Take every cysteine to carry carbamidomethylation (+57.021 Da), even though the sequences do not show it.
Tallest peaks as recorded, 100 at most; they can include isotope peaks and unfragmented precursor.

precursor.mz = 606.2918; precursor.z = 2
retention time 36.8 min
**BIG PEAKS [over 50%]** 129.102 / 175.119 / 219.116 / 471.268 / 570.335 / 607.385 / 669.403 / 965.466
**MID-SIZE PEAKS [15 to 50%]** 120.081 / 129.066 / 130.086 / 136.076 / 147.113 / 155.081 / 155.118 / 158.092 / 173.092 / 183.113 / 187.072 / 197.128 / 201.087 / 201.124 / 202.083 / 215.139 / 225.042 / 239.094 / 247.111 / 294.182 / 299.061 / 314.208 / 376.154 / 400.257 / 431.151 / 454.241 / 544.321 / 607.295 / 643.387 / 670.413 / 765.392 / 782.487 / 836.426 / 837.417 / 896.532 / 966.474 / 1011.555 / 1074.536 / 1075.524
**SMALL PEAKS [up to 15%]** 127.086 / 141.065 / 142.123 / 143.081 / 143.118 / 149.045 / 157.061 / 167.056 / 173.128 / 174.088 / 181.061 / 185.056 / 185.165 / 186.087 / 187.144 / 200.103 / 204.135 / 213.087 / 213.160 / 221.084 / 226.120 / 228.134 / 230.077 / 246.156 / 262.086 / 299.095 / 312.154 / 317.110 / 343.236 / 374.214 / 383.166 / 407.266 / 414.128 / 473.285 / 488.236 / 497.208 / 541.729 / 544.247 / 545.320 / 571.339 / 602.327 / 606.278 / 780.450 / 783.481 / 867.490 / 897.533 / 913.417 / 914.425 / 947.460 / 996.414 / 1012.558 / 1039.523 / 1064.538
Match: M(+15.99)VEAYEQGLR
Confidence: very high, 99%
Runners-up: none in contention
Mods: oxidation on M1
Precursor error: +3.2 ppm
Explained intensity: 22%
Precursor neutral mass: 1210.569 Da
Residues whose order the peaks leave open: Q7-L9
Peak labels: y1 = 175.119, y4 = 473.285, y5 = 602.327, y6 = 765.392, y7 = 836.426, y8 = 965.466, y9 = 1064.538, b2 = 247.111, b3 = 376.154, y1-NH3 = 158.092, y8-H2O = 947.460, b2-CH4SO = 183.113, b3-CH4SO = 312.154, a2 = 219.116, imm. Y = 136.076, y8 isotope = 966.474

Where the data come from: The sample: organism: Clostridium kluyveri-dominated enrichment culture; material: cell pellet; medium: mineral medium. Digest: trypsin. Measured on Q Exactive (HCD).